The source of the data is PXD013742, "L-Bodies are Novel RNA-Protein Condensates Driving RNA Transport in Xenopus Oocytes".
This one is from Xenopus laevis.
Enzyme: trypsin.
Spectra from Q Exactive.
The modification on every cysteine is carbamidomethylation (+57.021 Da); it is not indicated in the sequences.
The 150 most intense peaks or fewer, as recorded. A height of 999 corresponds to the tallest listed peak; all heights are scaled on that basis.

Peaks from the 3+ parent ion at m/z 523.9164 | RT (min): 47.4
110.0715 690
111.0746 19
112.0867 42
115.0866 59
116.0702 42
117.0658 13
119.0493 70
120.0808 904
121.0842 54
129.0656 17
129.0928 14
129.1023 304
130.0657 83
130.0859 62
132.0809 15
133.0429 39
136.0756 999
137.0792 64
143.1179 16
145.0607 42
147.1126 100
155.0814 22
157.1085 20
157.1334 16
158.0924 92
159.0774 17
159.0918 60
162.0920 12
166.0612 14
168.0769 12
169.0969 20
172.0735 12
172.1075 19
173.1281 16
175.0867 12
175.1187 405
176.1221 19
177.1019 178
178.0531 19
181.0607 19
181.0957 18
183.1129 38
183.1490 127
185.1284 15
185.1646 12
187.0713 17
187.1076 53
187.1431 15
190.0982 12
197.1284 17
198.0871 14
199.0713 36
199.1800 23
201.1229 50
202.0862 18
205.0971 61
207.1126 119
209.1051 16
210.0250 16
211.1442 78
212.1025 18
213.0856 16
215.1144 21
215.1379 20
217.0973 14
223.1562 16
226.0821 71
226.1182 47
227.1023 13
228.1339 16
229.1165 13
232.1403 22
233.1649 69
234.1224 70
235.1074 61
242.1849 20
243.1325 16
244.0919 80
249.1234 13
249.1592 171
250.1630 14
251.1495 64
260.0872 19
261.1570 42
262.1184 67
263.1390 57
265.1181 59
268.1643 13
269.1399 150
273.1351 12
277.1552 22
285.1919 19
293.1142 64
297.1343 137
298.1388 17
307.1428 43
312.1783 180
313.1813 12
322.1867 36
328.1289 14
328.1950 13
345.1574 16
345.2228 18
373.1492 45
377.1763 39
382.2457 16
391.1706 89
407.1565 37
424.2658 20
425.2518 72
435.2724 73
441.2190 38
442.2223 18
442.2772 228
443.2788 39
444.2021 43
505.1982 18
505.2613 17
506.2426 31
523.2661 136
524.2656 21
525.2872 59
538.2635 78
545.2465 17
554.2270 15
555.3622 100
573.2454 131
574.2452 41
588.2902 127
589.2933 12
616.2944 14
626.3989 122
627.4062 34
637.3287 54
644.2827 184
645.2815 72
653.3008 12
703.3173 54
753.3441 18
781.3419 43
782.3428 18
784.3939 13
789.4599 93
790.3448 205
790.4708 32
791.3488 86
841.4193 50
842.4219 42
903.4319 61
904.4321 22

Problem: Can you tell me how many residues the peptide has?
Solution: Its length is 12 residues.

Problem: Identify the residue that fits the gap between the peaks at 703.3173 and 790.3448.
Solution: With a residue mass of 87.0320, serine (S) matches the gap of 87.0275.

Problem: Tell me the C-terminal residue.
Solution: Arginine [R].

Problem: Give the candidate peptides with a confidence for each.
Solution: IYENFISDFEHR
How sure: 99%
Could also be: -

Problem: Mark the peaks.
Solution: 136.0756 (imm Y), 120.0808 (imm F), 110.0715 (imm H), 175.1187 (y1), 790.3448 (y6), 312.1783 (y2), 249.1592 (a2), 588.2902 (y4), 158.0924 (y1-NH3), 791.3488 (y6 M+1), 244.0919 (EN internal), 226.0821 (EN-H2O internal), 234.1224 (NF-CO internal), 262.1184 (NF internal), 137.0792 (imm Y M+1), 293.1142 (YE internal), 903.4319 (y7), 265.1181 (YE-CO internal), 121.0842 (imm F M+1), 703.3173 (y5), 201.1229 (IS internal), 112.0867 (imm R-NH3), 441.2190 (y3), 183.1129 (IS-H2O internal), 407.1565 (YEN internal), 904.4321 (y7 M+1), 277.1552 (b2), 157.1085 (y1-H2O), 111.0746 (imm H M+1), 176.1221 (y1 M+1), 442.2223 (y3 M+1), 173.1281 (IS-CO internal), 554.2270 (YENF internal), 250.1630 (a2 M+1), 589.2933 (y4 M+1), 313.1813 (y2 M+1)

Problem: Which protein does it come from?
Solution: 26S proteasome non-ATPase regulatory subunit 13 (psmd13.S, Q66IX2), residues 61 to 72; it is shared, with other genes numbering 1.

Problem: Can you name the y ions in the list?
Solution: y1, y2, y3, y4, y5, y6 and y7.

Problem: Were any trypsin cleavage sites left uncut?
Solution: Missed cleavages: none.

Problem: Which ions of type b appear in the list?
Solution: b2.